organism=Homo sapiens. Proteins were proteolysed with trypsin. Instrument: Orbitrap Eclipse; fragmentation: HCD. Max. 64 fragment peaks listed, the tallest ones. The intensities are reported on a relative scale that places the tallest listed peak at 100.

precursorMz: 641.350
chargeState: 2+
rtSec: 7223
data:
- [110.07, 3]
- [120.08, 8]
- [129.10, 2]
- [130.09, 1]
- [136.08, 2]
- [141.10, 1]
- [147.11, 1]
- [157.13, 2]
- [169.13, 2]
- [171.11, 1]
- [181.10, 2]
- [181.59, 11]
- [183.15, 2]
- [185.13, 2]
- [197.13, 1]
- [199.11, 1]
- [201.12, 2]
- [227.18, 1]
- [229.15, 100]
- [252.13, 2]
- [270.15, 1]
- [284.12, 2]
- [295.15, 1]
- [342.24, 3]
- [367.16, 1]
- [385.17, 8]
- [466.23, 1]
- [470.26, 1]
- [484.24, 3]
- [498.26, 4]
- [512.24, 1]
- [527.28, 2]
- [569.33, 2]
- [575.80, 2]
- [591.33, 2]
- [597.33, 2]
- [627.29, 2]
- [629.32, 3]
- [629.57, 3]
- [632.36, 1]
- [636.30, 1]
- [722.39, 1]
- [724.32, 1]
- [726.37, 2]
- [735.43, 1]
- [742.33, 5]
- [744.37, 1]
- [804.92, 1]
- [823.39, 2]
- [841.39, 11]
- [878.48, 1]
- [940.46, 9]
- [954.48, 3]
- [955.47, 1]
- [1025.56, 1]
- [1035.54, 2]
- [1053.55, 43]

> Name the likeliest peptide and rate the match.
VPTADLEDVLPL
Estimated confidence: 99%

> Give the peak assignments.
a2 169.13; int. PT-CO 171.11; int. PT-H2O 181.10; b2 197.13; int. PT 199.11; y2 229.15; int. PTA-H2O 252.13; int. PTA 270.15; y3 342.24; int. PTAD 385.17; b5-H2O 466.23; b5 484.24; int. PTADL 498.26; a6 569.33; b6 597.33; b7 726.37; b8-H2O 823.39; b8 841.39; b9 940.46; a10 1025.56; b10-H2O 1035.54; b10 1053.55

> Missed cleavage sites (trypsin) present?
Zero missed sites.

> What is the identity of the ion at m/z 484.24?
That peak, m/z 484.24, is b5: the first 5 residues (VPTAD), charge 1+.

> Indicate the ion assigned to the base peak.
Identity of m/z 229.15: y2 - the last 2 residues (PL), charge 1+.

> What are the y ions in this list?
y2 and y3.